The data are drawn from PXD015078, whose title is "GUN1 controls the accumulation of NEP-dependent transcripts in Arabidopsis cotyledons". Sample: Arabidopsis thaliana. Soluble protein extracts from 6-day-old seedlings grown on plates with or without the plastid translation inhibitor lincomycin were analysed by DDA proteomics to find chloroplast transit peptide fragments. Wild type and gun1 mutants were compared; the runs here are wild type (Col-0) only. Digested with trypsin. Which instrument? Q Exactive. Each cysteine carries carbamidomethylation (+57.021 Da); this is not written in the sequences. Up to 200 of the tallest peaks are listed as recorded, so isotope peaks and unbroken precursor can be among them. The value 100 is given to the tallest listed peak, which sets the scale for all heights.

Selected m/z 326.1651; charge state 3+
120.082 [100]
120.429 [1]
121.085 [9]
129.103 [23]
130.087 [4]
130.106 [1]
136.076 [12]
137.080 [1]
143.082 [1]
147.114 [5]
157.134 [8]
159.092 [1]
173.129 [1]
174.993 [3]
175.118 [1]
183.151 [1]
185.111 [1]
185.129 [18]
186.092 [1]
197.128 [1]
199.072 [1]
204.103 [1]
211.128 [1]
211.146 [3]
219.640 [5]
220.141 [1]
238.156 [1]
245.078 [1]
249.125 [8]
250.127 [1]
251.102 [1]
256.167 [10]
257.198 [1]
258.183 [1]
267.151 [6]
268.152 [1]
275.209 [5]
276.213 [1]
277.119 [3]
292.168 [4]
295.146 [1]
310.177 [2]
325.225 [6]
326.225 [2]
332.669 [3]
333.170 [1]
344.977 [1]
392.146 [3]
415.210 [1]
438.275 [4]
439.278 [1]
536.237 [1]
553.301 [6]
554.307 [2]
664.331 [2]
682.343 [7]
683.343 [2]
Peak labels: 147.11: y_1; 275.21: y_2; 438.28: y_3; 219.64: y_3 2+; 553.30: y_4; 682.34: y_5; 415.21: y_6 2+; 295.15: b_2; 129.10: y_1-H2O; 130.09: y_1-NH3; 257.20: y_2-H2O; 258.18: y_2-NH3; 211.13: y_3-NH3 2+; 664.33: y_5-H2O; 332.67: y_5-H2O 2+; 267.15: a_2; 245.08: internal ED; 249.13: internal FE-CO; 277.12: internal FE; 292.17: internal YK; 392.15: internal FED; 536.24: internal EDYK; 120.08: Imm-F; 136.08: Imm-Y; 121.09: Imm-F iso1; 130.11: y_1-H2O iso1; 137.08: Imm-Y iso1; 220.14: y_3 2+ iso1; 250.13: internal FE-CO iso1; 268.15: a_2 iso1; 276.21: y_2 iso1; 333.17: y_5-H2O 2+ iso1; 439.28: y_3 iso1; 554.31: y_4 iso1; 683.34: y_5 iso1
Candidate: FFEDYKK
How sure: 99%
Monoisotopic mass: 975.4702 Da | Mass error: +3.4 ppm | Explained intensity: 79% | Backbone bonds with an ion: 6 of 6